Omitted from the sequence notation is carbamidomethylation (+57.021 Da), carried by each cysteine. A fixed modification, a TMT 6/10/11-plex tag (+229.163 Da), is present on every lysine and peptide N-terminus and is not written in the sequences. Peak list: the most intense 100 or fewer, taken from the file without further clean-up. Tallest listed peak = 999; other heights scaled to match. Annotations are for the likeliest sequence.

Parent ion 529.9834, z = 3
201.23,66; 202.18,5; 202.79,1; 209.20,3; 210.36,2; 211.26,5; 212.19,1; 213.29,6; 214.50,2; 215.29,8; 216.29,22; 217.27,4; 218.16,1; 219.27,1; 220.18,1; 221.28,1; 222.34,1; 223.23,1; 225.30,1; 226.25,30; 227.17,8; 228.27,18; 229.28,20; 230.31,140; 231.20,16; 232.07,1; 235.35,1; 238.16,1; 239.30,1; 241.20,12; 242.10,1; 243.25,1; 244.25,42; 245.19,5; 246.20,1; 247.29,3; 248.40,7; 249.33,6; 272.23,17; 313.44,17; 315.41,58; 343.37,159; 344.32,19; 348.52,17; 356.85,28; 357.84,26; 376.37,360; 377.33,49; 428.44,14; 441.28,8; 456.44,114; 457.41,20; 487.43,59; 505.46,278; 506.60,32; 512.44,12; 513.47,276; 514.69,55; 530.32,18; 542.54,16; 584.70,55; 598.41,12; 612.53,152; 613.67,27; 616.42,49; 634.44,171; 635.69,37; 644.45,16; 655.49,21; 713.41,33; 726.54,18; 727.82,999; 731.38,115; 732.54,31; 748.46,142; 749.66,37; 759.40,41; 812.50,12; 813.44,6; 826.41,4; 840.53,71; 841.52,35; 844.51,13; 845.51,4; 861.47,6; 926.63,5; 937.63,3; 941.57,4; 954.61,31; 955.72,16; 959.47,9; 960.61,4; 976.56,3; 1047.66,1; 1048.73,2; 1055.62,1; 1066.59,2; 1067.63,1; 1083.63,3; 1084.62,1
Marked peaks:
ion	m/z
y1	376.37
y2	505.46
y3	634.44
y4	748.46
b1	343.37
b2	456.44
b3	513.47
b4	612.53
b6	840.53
b7	954.61
y2-H2O	487.43
y3-H2O	616.42
y4-NH3	731.38
a1	315.41
y1 M+1	377.33
b2 M+1	457.41
y2 M+1	506.60
b4 M+1	613.67
y4-NH3 M+1	732.54
y4 M+1	749.66
b6 M+1	841.52
b7 M+1	955.72
Hits:
- IIGVDINEEK, 99%
Mods: only the fixed ones
Chemical formula: C65[13C]8H124N14[15N]2O22
Error: -0.1 ppm
Bond coverage: 8 of 9
Neutral mass: 1586.928 Da
Residues the ladder does not order: D5-I6

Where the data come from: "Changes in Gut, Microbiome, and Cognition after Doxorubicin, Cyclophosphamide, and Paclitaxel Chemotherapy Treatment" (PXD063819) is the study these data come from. Material from Mus musculus was analysed. Proteolysis was carried out with trypsin. Run on Orbitrap Eclipse. Expect fragment mass errors of up to 0.5 m/z.